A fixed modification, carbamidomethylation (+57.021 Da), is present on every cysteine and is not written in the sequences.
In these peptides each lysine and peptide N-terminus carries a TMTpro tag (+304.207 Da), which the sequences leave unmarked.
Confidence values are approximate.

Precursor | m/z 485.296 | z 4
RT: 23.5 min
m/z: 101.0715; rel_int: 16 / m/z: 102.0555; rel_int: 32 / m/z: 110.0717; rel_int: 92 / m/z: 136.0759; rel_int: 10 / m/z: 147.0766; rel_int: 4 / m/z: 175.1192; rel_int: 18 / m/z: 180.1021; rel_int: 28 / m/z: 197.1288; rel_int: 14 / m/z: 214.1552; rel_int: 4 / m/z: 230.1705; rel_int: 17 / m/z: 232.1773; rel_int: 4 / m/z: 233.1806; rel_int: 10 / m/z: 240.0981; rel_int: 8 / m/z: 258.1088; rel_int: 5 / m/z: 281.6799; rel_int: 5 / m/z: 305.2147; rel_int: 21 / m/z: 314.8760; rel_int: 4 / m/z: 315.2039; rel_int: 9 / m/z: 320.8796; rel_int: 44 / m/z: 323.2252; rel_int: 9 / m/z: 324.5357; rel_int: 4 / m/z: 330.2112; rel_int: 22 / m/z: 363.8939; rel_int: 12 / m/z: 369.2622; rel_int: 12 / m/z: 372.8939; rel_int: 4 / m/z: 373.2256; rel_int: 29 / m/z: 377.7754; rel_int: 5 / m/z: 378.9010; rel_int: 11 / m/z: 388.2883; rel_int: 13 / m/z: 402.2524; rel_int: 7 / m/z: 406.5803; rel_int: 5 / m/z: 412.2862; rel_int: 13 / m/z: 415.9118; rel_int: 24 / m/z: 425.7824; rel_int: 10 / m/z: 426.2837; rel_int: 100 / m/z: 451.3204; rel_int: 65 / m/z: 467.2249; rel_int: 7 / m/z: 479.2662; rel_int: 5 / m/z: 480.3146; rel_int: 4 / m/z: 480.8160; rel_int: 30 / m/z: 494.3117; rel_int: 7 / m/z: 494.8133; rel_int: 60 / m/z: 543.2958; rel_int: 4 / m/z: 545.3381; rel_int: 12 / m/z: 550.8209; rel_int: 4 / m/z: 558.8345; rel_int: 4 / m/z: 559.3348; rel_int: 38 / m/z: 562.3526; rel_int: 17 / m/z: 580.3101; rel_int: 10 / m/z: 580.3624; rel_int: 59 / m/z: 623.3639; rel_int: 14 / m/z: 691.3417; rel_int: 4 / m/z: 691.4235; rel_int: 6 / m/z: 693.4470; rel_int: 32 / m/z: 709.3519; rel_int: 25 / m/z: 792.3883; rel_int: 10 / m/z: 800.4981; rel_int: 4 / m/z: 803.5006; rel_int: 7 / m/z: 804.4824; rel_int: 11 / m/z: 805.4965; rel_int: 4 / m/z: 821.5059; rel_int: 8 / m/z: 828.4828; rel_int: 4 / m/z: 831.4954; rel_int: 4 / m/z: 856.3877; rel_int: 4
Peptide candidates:
#1 KNHEQLEK | 99%
PTMs: only the fixed ones
Molecular formula: C67[13C]21H147N17[15N]6O24
Theoretical neutral mass: 1937.1516 Da
Intensity explained: 63%
Protein: Pericentriolar material 1 protein (PCM1, Q15154)
Position in protein: 1350-1357
Taxon: Homo sapiens
Neutral mass: 1937.155 Da
Order not shown by the fragments: none
Labelled peaks: 451.3204 y1; 580.3624 y2; 693.4470 y3; 821.5059 y4; 369.2622 b1^2; 426.2837 b2^2; 494.8133 b3^2; 330.2112 b3^3; 559.3348 b4^2; 373.2256 b4^3; 623.3639 b5^2; 415.9118 b5^3; 562.3526 y2-18; 281.6799 y2-18^2; 803.5006 y4-18; 804.4824 y4-17; 402.2524 y4-18^2; 550.8209 b4-17^2; 240.0981 EQ-18 internal; 258.1088 EQ internal; 101.0715 Imm-Q; 102.0555 Imm-E; 110.0717 Imm-H; 305.2147 tag ion

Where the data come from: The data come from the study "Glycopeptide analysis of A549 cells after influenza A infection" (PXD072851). Sample conditions: organism: Homo sapiens; influenza A virus; strain: A549; material: cells; fraction: F14. The digestion used trypsin. Fragmentation technique: HCD.